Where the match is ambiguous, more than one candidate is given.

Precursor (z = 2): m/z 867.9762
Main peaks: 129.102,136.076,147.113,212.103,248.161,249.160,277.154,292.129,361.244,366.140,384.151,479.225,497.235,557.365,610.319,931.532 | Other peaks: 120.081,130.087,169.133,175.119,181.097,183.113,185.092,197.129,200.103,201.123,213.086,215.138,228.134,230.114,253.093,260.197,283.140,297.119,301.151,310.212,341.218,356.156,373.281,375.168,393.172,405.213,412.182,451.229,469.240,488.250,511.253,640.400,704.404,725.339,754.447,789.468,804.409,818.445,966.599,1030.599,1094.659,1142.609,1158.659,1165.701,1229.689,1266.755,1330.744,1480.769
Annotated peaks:
mz,ion
129.102,y1-H2O
130.087,y1-NH3
136.076,imm Y
147.113,y1
248.161,y2
249.160,a2
277.154,b2
283.140,internal QTA-H2O
301.151,internal QTA
310.212,internal PVL
341.218,internal QVL
361.244,y3
375.168,internal LNM[Oxidation]
405.213,b3
488.250,b4-H2O
557.365,y5
640.400,y6-CH4SO
704.404,y6
754.447,y7-CH4SO
818.445,y7
931.532,y8
966.599,y9-CH4SO
1030.599,y9
1094.659,y10-CH4SO
1158.659,y10
1165.701,y11-CH4SO
1229.689,y11
1330.744,y12
Assignment: LYQTAQVLNM[Oxidation]PVLTK
Est. probability: 99%
PTMs: oxidation on M10; Calculated mass: 1733.9386 Da; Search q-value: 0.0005; Precursor neutral mass: 1733.938 Da; Order not fixed by the main ion series: L1-Y2, P11-V12

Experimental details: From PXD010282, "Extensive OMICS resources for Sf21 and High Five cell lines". The study's record names Spodoptera frugiperda and Trichoplusia ni. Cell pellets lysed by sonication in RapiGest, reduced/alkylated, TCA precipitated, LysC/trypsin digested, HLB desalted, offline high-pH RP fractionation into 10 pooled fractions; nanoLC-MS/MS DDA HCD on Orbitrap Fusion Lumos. The sample was digested using trypsin. Multiply charged fragments may be listed at their singly charged m/z, since the data were charge-deconvoluted.